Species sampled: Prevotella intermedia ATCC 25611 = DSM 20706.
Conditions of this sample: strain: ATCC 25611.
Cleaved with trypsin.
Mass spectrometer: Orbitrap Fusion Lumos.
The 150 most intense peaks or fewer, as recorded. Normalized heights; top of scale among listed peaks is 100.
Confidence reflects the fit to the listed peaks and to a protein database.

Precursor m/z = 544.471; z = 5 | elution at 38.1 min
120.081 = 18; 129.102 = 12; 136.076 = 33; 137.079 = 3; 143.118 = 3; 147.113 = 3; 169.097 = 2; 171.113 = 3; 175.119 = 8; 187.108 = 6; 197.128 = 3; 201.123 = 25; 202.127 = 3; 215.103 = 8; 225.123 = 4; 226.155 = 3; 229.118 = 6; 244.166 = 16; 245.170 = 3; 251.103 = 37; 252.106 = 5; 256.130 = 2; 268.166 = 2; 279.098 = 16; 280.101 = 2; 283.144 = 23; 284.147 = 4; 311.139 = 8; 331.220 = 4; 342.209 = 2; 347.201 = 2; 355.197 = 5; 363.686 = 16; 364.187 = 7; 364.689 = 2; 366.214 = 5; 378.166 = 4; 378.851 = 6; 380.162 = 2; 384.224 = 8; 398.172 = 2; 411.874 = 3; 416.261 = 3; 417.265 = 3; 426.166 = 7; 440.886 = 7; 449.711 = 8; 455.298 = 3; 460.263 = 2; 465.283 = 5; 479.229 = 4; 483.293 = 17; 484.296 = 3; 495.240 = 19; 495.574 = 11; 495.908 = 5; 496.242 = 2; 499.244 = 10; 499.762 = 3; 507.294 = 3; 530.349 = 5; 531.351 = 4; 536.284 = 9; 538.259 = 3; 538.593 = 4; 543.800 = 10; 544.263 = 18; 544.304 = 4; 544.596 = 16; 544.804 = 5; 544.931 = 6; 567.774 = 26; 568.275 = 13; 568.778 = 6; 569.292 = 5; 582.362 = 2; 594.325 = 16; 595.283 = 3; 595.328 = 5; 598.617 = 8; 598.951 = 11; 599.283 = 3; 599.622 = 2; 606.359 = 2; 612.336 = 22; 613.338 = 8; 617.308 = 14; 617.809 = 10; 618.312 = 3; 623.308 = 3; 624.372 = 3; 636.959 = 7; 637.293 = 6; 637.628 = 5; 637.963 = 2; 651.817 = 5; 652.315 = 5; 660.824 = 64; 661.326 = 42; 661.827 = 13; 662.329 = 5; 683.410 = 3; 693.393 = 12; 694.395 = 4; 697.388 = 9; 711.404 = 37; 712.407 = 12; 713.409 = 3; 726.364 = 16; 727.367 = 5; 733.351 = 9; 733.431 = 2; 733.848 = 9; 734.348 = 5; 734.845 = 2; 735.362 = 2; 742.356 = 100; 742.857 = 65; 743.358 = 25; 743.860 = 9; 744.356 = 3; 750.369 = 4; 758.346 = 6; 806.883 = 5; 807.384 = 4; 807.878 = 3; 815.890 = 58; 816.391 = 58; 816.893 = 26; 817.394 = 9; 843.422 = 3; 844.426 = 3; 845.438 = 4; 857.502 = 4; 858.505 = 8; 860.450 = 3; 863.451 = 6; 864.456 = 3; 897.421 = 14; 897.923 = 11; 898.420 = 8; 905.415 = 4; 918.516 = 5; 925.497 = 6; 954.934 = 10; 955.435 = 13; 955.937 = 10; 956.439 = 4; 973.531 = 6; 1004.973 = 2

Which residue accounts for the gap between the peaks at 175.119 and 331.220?
Gap: 156.101 | Match: arginine (R) | Residue mass: 156.101

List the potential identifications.
- DIKPGTVVDYFYSVHVGDHEERR (0.99)

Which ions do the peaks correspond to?
y1 at 175.119; y2 at 331.220; y3 at 460.263; y5 at 726.364; y5^2 at 363.686; y7^2 at 449.711; y8^2 at 499.244; y9^2 at 567.774; y9^3 at 378.851; y10^2 at 617.308; y10^3 at 411.874; y11^2 at 660.824; y11^3 at 440.886; y12^2 at 742.356; y12^3 at 495.240; y13^2 at 815.890; y14^2 at 897.421; y14^3 at 598.617; y15^2 at 954.934; y15^3 at 636.959; b2 at 229.118; b6 at 612.336; b7 at 711.404; b9 at 925.497; y11-H2O^2 at 651.817; y11-NH3^2 at 652.315; y12-H2O^2 at 733.351; y13-H2O^2 at 806.883; b6-H2O at 594.325; b7-H2O at 693.393; b7-H2O^2 at 347.201; a2 at 201.123; a7 at 683.410; int(SV-H2O) at 169.097; int(SV) at 187.108; int(VD) at 215.103; int(KP) at 226.155; int(YS) at 251.103; int(PGT) at 256.130; int(DY) at 279.098; int(YF-CO) at 283.144; int(YF) at 311.139; int(PGTV) at 355.197; int(VDY) at 378.166; int(FYS-H2O) at 380.162; int(KPGT) at 384.224; int(FYS) at 398.172; int(DYF) at 426.166; int(PGTVVD) at 569.292; imm(F) at 120.081; imm(Y) at 136.076; imm(Y) iso1 at 137.079; a2 iso1 at 202.127; int(YS) iso1 at 252.106; int(DY) iso1 at 280.101; int(YF-CO) iso1 at 284.147; y5^2 iso1 at 364.187; y5^2 iso2 at 364.689; y12^3 iso1 at 495.574; y12^3 iso2 at 495.908; y12^3 iso3 at 496.242; y9^2 iso1 at 568.275; y9^2 iso2 at 568.778; b6-H2O iso1 at 595.328; y14^3 iso1 at 598.951; y14^3 iso2 at 599.283; y14^3 iso3 at 599.622; b6 iso1 at 613.338; y10^2 iso1 at 617.809; y10^2 iso2 at 618.312; y15^3 iso1 at 637.293; y15^3 iso2 at 637.628; y15^3 iso3 at 637.963; y11^2 iso1 at 661.326; y11^2 iso2 at 661.827; y11^2 iso3 at 662.329; b7-H2O iso1 at 694.395; b7 iso1 at 712.407; b7 iso2 at 713.409; y5 iso1 at 727.367; y12-H2O^2 iso1 at 733.848; y12-H2O^2 iso2 at 734.348; y12-H2O^2 iso3 at 734.845; y12^2 iso1 at 742.857; y12^2 iso2 at 743.358; y12^2 iso3 at 743.860; y13-H2O^2 iso1 at 807.384; y13-H2O^2 iso2 at 807.878; y13^2 iso1 at 816.391; y13^2 iso2 at 816.893; y13^2 iso3 at 817.394; y14^2 iso1 at 897.923; y14^2 iso2 at 898.420; y15^2 iso1 at 955.435; y15^2 iso2 at 955.937; y15^2 iso3 at 956.439

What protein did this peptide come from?
4-alpha-glucanotransferase (D2S45_06520, A0A425VNY0), residues 52 to 74 (other genes whose proteins hold it: 12).

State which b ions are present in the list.
b2, b6, b7 and b9.